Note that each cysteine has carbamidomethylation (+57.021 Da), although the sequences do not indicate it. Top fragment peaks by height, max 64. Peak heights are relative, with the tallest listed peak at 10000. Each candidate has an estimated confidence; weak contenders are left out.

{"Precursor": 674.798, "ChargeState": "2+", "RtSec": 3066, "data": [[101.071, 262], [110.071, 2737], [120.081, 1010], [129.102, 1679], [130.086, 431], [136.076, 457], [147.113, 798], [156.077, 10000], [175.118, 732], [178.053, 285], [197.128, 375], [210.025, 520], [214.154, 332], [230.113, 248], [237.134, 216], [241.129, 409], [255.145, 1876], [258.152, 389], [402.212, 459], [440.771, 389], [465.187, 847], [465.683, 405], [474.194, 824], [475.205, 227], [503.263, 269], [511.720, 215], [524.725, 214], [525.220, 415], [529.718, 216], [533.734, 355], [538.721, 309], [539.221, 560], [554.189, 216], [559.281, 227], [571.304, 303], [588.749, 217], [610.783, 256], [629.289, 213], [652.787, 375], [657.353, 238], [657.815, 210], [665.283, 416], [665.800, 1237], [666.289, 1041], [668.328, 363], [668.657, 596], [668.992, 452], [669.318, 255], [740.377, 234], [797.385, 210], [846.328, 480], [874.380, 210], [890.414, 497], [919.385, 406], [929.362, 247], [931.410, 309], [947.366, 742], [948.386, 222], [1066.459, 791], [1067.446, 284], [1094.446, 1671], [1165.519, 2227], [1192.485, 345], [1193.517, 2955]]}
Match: TRCGPCNTFVH (0.99)
PTMs: only the fixed ones; Formula: C55H85N19O17S2; Monoisotopic mass: 1347.5812 Da; Measured neutral mass: 1347.581 Da; Residues the ladder does not order: T1-R2, P5-N7
Fragment assignments: immonium H (110.071) | immonium F (120.081) | y1 (156.077) | y2-H2O (237.134) | b2-NH3 (241.129) | y2 (255.145) | b2 (258.152) | y3 (402.212) | b8-H2O^2 (465.187) | b8-NH3^2 (465.683) | b8^2 (474.194) | b4 (475.205) | y4 (503.263) | b9-H2O^2 (538.721) | b9-NH3^2 (539.221) | b10-NH3^2 (588.749) | prec-H2O^2 (665.800) | prec-NH3^2 (666.289) | b7 (846.328) | y7 (874.380) | a8 (919.385) | b8-H2O (929.362) | y8 (931.410) | b8 (947.366) | b9 (1094.446) | a10 (1165.519) | b10 (1193.517)

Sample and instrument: Species in the dataset: Homo sapiens and Mus musculus. Enzymatic digestion was performed using trypsin. Recorded on Q Exactive.